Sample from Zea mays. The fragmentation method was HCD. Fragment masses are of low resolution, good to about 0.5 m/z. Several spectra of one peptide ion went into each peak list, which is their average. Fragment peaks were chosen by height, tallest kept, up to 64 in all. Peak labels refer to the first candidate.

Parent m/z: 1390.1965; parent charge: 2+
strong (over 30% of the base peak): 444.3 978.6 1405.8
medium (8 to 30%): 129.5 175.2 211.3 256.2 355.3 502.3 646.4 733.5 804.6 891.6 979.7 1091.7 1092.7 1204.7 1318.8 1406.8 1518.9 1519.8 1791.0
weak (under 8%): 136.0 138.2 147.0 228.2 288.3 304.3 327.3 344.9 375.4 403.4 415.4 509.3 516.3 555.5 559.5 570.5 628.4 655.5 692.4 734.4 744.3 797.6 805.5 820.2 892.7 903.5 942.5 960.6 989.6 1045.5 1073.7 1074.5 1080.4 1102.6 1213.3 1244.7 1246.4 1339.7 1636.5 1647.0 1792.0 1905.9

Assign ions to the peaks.
175.2 (y1+), 228.2 (a3+), 256.2 (b3+), 288.3 (y2+), 327.3 (a4+), 355.3 (b4+), 444.3 (y4+), 502.3 (b5+), 628.4 (y6-H2O+), 646.4 (y6+), 655.5 (b7-H2O+), 733.5 (y7+), 734.4 (y7+ isotope), 804.6 (y8+), 805.5 (y8+ isotope), 891.6 (y9+), 892.7 (y9+ isotope), 960.6 (y10-H2O+), 978.6 (y10+), 979.7 (y10+ isotope), 989.6 (b10+), 1073.7 (y11-H2O+), 1091.7 (y11+), 1092.7 (y11+ isotope), 1204.7 (y12+), 1213.3 (y24++), 1244.7 (b13-NH3+), 1318.8 (y13+), 1405.8 (y14+), 1406.8 (y14+ isotope), 1518.9 (y15+), 1519.8 (y15+ isotope), 1647.0 (y16+), 1791.0 (y18+), 1792.0 (y18+ isotope), 1905.9 (y19+)

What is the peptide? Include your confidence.
GVVVFGNSNDGSQLSNLISSASSDGVIR
Confidence: 0.99